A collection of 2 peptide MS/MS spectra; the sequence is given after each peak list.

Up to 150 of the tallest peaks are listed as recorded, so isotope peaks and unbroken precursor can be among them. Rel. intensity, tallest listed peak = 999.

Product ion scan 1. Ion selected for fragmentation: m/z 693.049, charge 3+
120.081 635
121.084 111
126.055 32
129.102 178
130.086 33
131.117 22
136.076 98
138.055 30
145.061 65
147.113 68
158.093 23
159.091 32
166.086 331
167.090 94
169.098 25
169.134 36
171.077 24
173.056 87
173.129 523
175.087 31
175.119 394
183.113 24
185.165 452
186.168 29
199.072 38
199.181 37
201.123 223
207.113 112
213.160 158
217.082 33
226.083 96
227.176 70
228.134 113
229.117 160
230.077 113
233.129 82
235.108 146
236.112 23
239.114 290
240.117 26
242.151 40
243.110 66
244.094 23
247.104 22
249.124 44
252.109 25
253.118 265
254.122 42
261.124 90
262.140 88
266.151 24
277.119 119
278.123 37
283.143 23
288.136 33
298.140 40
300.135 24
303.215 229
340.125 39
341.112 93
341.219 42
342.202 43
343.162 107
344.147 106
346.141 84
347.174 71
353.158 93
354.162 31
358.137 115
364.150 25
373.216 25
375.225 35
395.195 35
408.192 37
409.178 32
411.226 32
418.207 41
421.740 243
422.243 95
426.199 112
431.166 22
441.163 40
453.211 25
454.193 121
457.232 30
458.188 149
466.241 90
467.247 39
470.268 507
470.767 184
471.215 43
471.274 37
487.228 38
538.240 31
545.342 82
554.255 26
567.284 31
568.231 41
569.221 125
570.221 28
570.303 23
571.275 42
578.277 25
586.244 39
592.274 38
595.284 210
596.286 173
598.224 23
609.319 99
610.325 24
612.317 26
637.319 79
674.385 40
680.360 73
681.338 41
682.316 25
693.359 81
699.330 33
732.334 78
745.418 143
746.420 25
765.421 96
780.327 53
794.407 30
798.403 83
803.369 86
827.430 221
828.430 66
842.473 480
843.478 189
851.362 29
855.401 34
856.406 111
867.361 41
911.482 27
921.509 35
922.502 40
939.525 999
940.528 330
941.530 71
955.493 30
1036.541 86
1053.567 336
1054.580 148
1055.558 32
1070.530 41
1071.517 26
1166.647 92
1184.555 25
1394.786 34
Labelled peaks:
* 158.093 = y1-NH3
* 175.119 = y1
* 185.165 = a2
* 186.168 = a2+i
* 213.160 = b2
* 266.151 = PPA internal
* 298.140 = PAE internal
* 303.215 = y2
* 341.219 = b3
* 342.202 = IDL internal
* 343.162 = NDI internal
* 344.147 = DID internal
* 358.137 = QND internal
* 373.216 = y6²⁺
* 395.195 = PPAE internal
* 411.226 = PAEL internal
* 421.740 = y7²⁺
* 422.243 = LNPP internal
* 457.232 = DIDL internal
* 458.188 = NDID internal
* 470.268 = y8²⁺
* 470.767 = y8²⁺+i
* 545.342 = y4
* 637.319 = PPAELE internal
* 674.385 = y5
* 745.418 = y6
* 746.420 = y6+i
* 798.403 = b7
* 842.473 = y7
* 843.478 = y7+i
* 911.482 = b8
* 921.509 = y8-H2O
* 922.502 = y8-NH3
* 939.525 = y8
* 940.528 = y8+i
* 941.530 = y8+2i
* 1036.541 = y9-NH3
* 1053.567 = y9
* 1166.647 = y10
Interpretation: VLQNDIDLLNPPAELEKR
Certainty: secure
Intensity explained: 42%
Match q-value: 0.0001
Neutral mass: 2076.125 Da
Order not fixed by the main ion series: V1-L2, N4-D7, L15-E16

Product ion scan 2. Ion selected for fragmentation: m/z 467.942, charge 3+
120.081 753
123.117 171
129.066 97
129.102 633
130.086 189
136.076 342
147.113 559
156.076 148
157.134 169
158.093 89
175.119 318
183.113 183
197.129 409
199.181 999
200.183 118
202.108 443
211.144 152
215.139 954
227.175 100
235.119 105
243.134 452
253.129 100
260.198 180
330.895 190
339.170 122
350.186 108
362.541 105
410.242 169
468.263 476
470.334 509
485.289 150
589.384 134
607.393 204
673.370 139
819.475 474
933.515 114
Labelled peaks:
* 129.102 = y1-H2O
* 130.086 = y1-NH3
* 147.113 = y1
* 199.181 = a2
* 200.183 = a2+i
* 227.175 = b2
* 260.198 = y2
* 410.242 = y7²⁺
* 470.334 = y4
* 607.393 = y5
* 673.370 = PDHPII internal
* 819.475 = y7
* 933.515 = y8
Interpretation: ILEINPDHPIIK
Certainty: secure
Intensity explained: 42%
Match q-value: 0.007
Neutral mass: 1400.804 Da
Order not fixed by the main ion series: E3-I4, P6-D7, P9-I10

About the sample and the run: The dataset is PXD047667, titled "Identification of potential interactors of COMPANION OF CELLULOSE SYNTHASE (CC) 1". Sample origin: Arabidopsis thaliana. Immunoprecipitation-mass spectrometry to identify proteins interacting with COMPANION OF CELLULOSE SYNTHASE 1 (CC1), a cellulose synthase complex component that maintains cellulose synthesis under salt stress. GFP-CC1 expressed in the cc1cc2 double mutant was pulled down with anti-GFP beads, with the plasma membrane marker GFP-Lti6b as negative control. Proteins were digested with trypsin. For these measurements the instrument was Q Exactive HF and fragmentation was done by HCD.